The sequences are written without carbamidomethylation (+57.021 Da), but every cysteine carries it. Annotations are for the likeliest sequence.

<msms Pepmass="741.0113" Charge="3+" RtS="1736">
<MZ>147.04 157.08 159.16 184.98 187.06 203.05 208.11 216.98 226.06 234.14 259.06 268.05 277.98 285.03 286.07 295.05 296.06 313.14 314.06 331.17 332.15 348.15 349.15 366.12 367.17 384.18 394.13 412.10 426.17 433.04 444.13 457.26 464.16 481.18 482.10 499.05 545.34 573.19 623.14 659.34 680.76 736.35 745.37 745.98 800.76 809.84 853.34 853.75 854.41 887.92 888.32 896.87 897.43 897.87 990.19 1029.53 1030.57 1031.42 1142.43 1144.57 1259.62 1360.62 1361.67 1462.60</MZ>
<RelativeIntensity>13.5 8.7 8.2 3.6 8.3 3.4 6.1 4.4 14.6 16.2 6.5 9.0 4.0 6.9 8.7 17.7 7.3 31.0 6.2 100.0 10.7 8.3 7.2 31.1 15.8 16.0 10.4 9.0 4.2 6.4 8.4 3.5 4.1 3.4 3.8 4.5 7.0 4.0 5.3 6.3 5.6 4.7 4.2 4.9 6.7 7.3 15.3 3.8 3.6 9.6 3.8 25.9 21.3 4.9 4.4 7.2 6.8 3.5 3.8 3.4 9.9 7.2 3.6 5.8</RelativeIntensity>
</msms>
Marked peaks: 147.04 [y1]; 234.14 [y2]; 331.17 [y3]; 444.13 [y4]; 545.34 [y5]; 659.34 [y6]; 394.13 [y7^2+]; 1029.53 [y9]; 1144.57 [y10]; 1259.62 [y11]; 1360.62 [y12]; 680.76 [y12^2+]; 745.37 [y13^2+]; 809.84 [y14^2+]; 853.34 [y15^2+]; 896.87 [y16^2+]; 990.19 [y18^2+]; 426.17 [y4-18]; 736.35 [y13-18^2+]; 887.92 [y16-18^2+]; 226.06 [b2-17]; 412.10 [b4-17]; 313.14 [b3-17 or y3-18]; 1361.67 [y12 isotope]
Plausible peptides:
- QNSVSSEETDDNKQNTLPSK (prob. 0.99)
Calculated monoisotopic mass: 2220.0142 Da; Error: -1.0 ppm; Explained intensity: 52%; Bonds covered: 16 of 19; Observed mass: 2220.012 Da

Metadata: Cleaved with trypsin. Fragmentation used: HCD. Fragments were measured at unit resolution, so match them within 0.5 m/z.